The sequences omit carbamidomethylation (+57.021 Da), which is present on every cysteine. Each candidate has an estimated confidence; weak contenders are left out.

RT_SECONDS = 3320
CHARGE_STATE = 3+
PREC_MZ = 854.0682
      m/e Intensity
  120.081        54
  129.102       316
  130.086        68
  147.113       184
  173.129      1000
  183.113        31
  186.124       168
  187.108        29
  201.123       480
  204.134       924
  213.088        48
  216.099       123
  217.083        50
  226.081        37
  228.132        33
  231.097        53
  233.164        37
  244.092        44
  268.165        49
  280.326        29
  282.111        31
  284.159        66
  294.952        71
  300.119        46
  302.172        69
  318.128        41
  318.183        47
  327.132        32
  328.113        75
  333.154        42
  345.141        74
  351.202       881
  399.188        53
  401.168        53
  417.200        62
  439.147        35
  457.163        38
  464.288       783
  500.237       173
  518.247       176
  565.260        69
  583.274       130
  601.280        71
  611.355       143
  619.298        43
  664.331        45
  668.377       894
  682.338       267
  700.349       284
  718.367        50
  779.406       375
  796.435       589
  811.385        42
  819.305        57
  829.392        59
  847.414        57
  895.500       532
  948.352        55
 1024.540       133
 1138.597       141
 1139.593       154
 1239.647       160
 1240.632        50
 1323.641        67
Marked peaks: [(173.129, "a2"), (204.134, "y2"), (668.377, "y6"), (351.202, "y3"), (464.288, "y4"), (796.435, "y7"), (895.500, "y8"), (201.123, "b2"), (779.406, "y7-NH3"), (129.102, "y1-H2O"), (700.349, "b7-H2O"), (147.113, "y1"), (518.247, "b5"), (500.237, "b5-H2O"), (186.124, "y2-H2O"), (1239.647, "y11"), (1139.593, "y10+i"), (611.355, "y5"), (1138.597, "y10"), (1024.540, "y9"), (216.099, "internal TN"), (345.141, "internal ETN"), (601.280, "b6-H2O"), (302.172, "b3"), (130.086, "y1-NH3"), (284.159, "b3-H2O"), (417.200, "b4"), (829.392, "b8-H2O"), (847.414, "b8"), (120.081, "immonium F"), (399.188, "b4-H2O"), (231.097, "internal ET"), (718.367, "b7"), (217.083, "internal TN[Deamidated]"), (213.088, "internal ET-H2O"), (318.183, "internal GFL"), (300.119, "internal TN[Deamidated]T-H2O"), (244.092, "internal NE"), (619.298, "b6"), (333.154, "internal QGF"), (318.128, "internal TN[Deamidated]T"), (226.081, "internal NE-H2O"), (228.132, "internal VQ"), (327.132, "internal ETN-H2O"), (183.113, "b2-H2O"), (187.108, "y2-NH3")]
Peptide: TVTN[Deamidated]TTVEDETETNEVQGFLFGK (confident, 99%)
Mods: deamidation on N4; Formula: C110H170N26O44; Cleavages seen: 18 of 22; Neutral mass: 2559.183 Da; Order not shown by the fragments: T1-V2, D9-E12

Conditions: The sample was obtained from Homo sapiens. Digested with trypsin. The spectra were recorded with HCD fragmentation.